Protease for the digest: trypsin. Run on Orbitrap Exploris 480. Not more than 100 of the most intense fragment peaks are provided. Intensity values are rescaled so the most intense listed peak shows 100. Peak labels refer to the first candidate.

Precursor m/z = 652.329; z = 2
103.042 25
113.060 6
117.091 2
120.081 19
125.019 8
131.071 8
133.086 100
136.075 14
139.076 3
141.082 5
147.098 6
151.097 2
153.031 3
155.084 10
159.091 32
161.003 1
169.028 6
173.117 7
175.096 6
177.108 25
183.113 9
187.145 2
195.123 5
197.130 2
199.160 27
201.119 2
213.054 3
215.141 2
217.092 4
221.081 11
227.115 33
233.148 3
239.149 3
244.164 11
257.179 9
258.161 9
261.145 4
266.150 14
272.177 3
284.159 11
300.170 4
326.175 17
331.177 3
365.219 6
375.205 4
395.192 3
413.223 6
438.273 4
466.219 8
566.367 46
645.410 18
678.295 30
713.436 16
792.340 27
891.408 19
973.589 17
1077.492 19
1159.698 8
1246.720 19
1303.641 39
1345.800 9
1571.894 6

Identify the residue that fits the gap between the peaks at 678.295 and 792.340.
The two peaks differ by 114.045; this matches asparagine (N), residue mass 114.043.

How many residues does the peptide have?
Number of residues: 11.

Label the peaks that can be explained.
{"y4": 466.22, "y6 +PD": 678.30, "y7 +N": 792.34, "y8 +V": 891.41, "y9 +W": 1077.49, "Imm-W": 159.09}

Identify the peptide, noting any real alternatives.
ILWVNPDC(+45.99)GLK (confidence 99%)

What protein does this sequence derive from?
5-methyltetrahydropteroyltriglutamate--homocysteine methyltransferase 1 (MS1, O50008), residues 726 to 736 (not unique: other genes encoding it, 4).